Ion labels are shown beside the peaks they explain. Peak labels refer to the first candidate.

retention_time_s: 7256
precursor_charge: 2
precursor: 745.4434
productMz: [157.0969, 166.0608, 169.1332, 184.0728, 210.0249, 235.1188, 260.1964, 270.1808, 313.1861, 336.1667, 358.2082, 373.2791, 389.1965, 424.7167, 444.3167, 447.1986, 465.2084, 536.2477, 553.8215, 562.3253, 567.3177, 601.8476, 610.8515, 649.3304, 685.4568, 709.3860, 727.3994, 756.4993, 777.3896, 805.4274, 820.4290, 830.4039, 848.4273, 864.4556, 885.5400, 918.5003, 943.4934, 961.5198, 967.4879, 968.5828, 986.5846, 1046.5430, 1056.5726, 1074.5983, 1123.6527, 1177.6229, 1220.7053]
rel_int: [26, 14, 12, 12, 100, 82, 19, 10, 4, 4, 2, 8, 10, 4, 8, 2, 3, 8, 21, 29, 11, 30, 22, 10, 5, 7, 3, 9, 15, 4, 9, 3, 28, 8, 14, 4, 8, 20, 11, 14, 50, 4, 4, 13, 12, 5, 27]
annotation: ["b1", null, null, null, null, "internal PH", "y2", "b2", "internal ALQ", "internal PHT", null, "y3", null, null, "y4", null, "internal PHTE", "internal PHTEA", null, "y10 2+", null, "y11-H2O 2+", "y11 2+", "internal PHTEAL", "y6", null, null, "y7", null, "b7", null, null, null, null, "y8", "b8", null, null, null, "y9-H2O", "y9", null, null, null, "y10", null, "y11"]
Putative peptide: (+43.01)-LIPHTEALQALLK
Conf.: 85%
Theoretical neutral mass: 1488.8664 Da
Mass error: +3.9 ppm
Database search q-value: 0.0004

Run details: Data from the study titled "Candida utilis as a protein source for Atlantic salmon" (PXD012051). Material from Salmo salar was analysed. Sample conditions: material: blood plasma. Digestion of the proteins employed trypsin. For these measurements the instrument was Q Exactive.